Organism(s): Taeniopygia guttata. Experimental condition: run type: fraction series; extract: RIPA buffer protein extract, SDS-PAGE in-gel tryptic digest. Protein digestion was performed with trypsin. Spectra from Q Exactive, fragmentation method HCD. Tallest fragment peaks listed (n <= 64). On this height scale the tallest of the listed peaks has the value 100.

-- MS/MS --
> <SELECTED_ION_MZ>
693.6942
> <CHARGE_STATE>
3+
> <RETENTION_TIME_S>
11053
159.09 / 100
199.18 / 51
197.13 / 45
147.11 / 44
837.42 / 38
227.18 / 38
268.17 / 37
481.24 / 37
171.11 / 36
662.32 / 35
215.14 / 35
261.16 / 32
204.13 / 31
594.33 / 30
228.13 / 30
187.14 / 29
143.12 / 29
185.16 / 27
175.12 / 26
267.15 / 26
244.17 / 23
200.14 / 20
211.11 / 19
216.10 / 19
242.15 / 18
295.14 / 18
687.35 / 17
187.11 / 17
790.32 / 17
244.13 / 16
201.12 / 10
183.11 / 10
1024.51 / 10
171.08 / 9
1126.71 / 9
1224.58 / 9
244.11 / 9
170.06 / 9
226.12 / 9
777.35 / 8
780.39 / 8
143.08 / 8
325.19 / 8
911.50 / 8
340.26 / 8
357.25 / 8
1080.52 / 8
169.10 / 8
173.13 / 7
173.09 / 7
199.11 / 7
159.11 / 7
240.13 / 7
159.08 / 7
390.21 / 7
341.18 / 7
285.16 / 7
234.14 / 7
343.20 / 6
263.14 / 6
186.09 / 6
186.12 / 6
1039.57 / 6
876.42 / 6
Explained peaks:
ion	m/z
y1	147.11
y2	261.16
y4	481.24
y5	594.33
y6	780.39
y7	837.42
y9	1080.52
y11	1224.58
b2	215.14
y2-NH3	244.13
b2-H2O	197.13
b3-H2O	268.17
a2	187.14
internal GVQ	285.16
internal VSVG	343.20
Imm-W	159.09
Top candidate: LTAVSVGVQGSGWGWLGYNK
Assignment confidence: 90%
Next best: none in contention
Modified residues: none; Formula: C96H143N25O27; Monoisotopic mass: 2078.0585 Da; Precursor mass error: +1.1 ppm; Bonds covered: 9 of 19; Observed mass: 2078.061 Da